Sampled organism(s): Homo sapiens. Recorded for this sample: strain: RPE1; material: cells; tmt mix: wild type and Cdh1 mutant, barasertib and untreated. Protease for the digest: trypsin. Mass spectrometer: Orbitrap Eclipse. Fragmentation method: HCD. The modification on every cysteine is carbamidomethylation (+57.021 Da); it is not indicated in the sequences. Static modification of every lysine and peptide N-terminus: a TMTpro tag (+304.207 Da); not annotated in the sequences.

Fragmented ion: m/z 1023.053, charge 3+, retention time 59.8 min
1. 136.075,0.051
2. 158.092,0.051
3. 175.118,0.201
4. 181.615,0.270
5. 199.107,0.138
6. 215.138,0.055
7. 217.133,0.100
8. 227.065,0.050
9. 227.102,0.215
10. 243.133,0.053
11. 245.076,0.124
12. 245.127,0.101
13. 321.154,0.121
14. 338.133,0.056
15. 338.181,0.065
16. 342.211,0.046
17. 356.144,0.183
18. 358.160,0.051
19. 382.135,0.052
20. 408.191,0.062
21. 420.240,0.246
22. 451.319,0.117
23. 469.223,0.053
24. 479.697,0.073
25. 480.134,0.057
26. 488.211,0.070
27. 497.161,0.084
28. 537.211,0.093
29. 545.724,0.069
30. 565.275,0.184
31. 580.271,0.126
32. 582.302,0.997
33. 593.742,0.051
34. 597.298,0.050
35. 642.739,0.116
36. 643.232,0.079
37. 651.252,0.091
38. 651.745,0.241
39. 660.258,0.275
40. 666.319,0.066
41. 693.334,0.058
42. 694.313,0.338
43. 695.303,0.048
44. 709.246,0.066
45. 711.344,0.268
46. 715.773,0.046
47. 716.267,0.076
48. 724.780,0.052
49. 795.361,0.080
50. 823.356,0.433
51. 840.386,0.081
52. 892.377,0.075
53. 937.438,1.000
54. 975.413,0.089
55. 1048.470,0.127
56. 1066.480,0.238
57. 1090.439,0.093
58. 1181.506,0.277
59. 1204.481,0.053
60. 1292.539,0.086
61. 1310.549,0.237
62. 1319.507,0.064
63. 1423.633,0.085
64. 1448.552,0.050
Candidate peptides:
  DCNES(ph)T(ph)DNDELEDEPEEPFYR	0.99
Mods: phosphorylation on S5 and phosphorylation on T6
Chemical formula: C114[13C]7H178N28[15N]2O57P2S
Matched intensity: 73%
Ion assignments:
ion	m/z
imm. Y	136.075
y1-NH3	158.092
y1	175.118
EP-CO internal	199.107
EL-CO internal	215.138
PF-CO internal	217.133
DE-H2O internal	227.065
EP internal	227.102
EL internal	243.133
DE internal	245.076
PF internal	245.127
y2-NH3	321.154
EPE-H2O internal	338.133
y2	338.181
EPE internal	356.144
DEL internal	358.160
PFY internal	408.191
b1	420.240
y7^2	469.223
y4-NH3	565.275
b2	580.271
y4	582.302
a3	666.319
y5-H2O	693.334
b3	694.313
y5	711.344
a4	795.361
b4	823.356
y6	840.386
b5-H3PO4	892.377
y7	937.438
y8-H2O	1048.470
y8	1066.480
y9	1181.506
y10-H2O	1292.539
y10	1310.549
y11	1423.633